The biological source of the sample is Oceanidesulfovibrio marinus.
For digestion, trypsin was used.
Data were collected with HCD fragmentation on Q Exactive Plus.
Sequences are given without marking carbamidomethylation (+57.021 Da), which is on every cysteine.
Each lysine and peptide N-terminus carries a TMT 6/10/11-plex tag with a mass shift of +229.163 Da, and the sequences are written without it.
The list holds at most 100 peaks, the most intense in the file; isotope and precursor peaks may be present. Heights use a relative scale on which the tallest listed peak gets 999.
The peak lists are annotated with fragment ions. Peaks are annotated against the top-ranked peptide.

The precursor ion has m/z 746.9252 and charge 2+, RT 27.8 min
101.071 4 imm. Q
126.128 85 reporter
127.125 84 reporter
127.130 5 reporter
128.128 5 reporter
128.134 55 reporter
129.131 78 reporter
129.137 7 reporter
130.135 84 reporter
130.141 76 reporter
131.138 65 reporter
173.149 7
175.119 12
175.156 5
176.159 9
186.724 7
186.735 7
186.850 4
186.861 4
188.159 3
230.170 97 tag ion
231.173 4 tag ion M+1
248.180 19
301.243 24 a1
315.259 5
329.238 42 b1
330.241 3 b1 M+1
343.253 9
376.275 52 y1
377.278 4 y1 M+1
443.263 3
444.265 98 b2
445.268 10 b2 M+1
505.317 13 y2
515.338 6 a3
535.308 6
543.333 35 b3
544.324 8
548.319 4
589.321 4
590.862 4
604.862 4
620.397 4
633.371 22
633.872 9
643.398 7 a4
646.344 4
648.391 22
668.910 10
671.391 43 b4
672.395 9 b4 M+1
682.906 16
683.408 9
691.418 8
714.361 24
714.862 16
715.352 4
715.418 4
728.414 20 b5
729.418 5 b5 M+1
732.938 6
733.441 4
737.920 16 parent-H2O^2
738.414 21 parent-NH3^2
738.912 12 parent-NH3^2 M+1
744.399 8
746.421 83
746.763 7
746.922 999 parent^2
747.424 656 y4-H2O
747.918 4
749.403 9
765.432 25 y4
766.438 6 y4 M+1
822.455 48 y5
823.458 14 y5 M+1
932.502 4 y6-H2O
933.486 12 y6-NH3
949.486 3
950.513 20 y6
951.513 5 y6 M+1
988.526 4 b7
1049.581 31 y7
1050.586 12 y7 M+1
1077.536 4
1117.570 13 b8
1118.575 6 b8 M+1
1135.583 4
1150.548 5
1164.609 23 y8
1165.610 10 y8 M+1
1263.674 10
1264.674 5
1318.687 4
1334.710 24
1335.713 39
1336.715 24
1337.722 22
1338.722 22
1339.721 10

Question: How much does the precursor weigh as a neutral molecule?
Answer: Taking the proton mass 1.00728 off the m/z and then multiplying by 2 gives 1491.836 Da.

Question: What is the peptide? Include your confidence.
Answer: VDVQGPYEK
Probability: 99%
Other candidates: nothing close
Probable co-eluting peptide: IQYDAEGALQR, 2+, precursor 746.90. Ions: y1 at 175.119, y7 at 744.399, b4 at 749.403, b6 at 949.486, b8 at 1077.536, y10 at 1150.548, b10 at 1318.687